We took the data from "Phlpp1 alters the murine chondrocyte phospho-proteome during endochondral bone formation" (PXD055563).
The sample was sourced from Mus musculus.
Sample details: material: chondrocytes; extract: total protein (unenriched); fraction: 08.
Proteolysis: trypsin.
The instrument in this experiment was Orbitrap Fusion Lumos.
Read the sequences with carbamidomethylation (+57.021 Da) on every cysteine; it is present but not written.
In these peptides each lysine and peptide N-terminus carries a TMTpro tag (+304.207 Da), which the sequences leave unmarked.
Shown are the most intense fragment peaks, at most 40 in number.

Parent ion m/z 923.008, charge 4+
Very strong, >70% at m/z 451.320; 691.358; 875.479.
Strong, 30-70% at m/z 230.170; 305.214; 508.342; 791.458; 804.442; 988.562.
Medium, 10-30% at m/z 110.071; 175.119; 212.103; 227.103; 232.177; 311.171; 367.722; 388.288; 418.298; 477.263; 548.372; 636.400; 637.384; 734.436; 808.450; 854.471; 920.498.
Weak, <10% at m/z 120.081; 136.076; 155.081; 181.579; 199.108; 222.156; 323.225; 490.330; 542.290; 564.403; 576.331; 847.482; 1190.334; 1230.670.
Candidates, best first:
  GDVDLALPNVEGDLKGPEIDIEGPEGK [fairly confident, 90%]
Chemical formula: C144[13C]21H269N33[15N]6O54 | Matched intensity: 75% | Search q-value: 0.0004 | From protein: AHNAK nucleoprotein (Ahnak, E9Q616) | Species: Mus musculus | Precursor neutral mass: 3688.003 Da | Order not shown by the fragments: G1-D2, P8-I21
Assignments: internal GP (155.081); internal PE-CO (199.108); internal PN (212.103); internal PE (227.103); tag ion (305.214); internal PNV (311.171); y4 2+ (367.722); y1 (451.320); b2 (477.263); y2-H2O (490.330); y2 (508.342); b3 (576.331); y3 (637.384); b4 (691.358); y4 (734.436); y5 (791.458); b5 (804.442); a6 (847.482); b6 (875.479); y6 (920.498); b7 (988.562)